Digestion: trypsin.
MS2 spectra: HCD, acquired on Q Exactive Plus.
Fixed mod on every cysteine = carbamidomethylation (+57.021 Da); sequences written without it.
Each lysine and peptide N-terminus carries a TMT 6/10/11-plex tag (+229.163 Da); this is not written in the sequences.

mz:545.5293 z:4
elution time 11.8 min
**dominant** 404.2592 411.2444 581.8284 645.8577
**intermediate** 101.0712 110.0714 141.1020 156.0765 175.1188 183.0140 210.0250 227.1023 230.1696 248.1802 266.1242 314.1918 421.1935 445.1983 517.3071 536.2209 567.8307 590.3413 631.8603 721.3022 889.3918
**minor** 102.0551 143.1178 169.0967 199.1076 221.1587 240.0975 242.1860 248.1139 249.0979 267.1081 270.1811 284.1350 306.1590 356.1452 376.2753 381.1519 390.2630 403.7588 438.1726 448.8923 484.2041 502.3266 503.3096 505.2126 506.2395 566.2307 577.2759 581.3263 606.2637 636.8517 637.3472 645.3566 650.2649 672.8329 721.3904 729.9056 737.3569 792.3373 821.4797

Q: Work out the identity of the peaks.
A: 101.0712 imm Q | 102.0551 imm E | 110.0714 imm H | 141.1020 internal PA-CO | 156.0765 y1 | 169.0967 internal PA | 199.1076 internal PE-CO | 227.1023 internal PE | 230.1696 whole tag | 266.1242 y2-H2O | 267.1081 y2-NH3 | 284.1350 y2 | 356.1452 internal PEE | 381.1519 internal N[Deamidated]HQ | 404.2592 b3^2 | 421.1935 y3 | 438.1726 internal ANN[Deamidated]H | 445.1983 y8^2 | 484.2041 internal PEEQ | 517.3071 b5^2 | 536.2209 y4 | 581.8284 b6^2 | 606.2637 internal PAANN[Deamidated]H | 636.8517 b7-H2O^2 | 637.3472 b7-NH3^2 | 645.8577 b7^2 | 650.2649 y5 | 721.3022 y6 | 721.3904 b9-NH3^2 | 729.9056 b9^2 | 792.3373 y7 | 889.3918 y8

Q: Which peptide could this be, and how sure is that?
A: GYKPEEQPAANN[Deamidated]HQH, 95%